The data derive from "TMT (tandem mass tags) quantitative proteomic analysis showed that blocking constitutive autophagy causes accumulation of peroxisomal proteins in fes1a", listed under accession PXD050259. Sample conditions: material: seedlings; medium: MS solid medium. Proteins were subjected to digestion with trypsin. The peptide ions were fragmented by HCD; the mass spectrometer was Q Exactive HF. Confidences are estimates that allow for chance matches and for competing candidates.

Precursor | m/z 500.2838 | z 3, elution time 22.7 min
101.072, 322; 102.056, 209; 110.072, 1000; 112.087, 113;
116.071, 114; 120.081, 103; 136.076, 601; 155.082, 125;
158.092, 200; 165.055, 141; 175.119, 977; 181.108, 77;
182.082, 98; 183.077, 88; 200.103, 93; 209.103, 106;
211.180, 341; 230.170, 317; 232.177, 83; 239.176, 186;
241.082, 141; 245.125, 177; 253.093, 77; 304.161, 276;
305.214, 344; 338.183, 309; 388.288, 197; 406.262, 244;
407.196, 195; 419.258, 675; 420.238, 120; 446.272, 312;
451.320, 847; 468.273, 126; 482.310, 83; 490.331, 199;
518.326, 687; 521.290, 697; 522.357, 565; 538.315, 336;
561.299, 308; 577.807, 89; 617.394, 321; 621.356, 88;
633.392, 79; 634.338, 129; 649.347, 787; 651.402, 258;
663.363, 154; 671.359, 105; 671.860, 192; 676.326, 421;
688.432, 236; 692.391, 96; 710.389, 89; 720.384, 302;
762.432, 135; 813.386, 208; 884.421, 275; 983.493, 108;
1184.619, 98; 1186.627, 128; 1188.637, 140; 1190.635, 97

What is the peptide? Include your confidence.
[TMTpro]-TDQAQEAK[TMTpro]
How sure: 99%

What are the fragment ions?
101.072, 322 imm(Q); 102.056, 209 imm(E); 110.072, 1000 n/a; 112.087, 113 n/a;
116.071, 114 n/a; 120.081, 103 n/a; 136.076, 601 n/a; 155.082, 125 n/a;
158.092, 200 n/a; 165.055, 141 n/a; 175.119, 977 n/a; 181.108, 77 n/a;
182.082, 98 n/a; 183.077, 88 n/a; 200.103, 93 n/a; 209.103, 106 n/a;
211.180, 341 n/a; 230.170, 317 n/a; 232.177, 83 n/a; 239.176, 186 n/a;
241.082, 141 n/a; 245.125, 177 n/a; 253.093, 77 n/a; 304.161, 276 n/a;
305.214, 344 whole tag; 338.183, 309 n/a; 388.288, 197 n/a; 406.262, 244 b1;
407.196, 195 n/a; 419.258, 675 n/a; 420.238, 120 n/a; 446.272, 312 n/a;
451.320, 847 y1; 468.273, 126 n/a; 482.310, 83 n/a; 490.331, 199 n/a;
518.326, 687 n/a; 521.290, 697 b2; 522.357, 565 y2; 538.315, 336 n/a;
561.299, 308 n/a; 577.807, 89 n/a; 617.394, 321 n/a; 621.356, 88 a3;
633.392, 79 y3-H2O; 634.338, 129 n/a; 649.347, 787 b3; 651.402, 258 y3;
663.363, 154 n/a; 671.359, 105 n/a; 671.860, 192 n/a; 676.326, 421 n/a;
688.432, 236 n/a; 692.391, 96 a4; 710.389, 89 n/a; 720.384, 302 b4;
762.432, 135 y4-NH3; 813.386, 208 n/a; 884.421, 275 n/a; 983.493, 108 n/a;
1184.619, 98 n/a; 1186.627, 128 n/a; 1188.637, 140 n/a; 1190.635, 97 n/a

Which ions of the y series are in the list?
y1, y2 and y3.

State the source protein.
Signal recognition particle 9 kDa protein (SRP9, Q9SMU7), residues 53 to 60.

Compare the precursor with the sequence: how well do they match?
From the calculated m/z, 500.2834, an error of +0.8 ppm follows.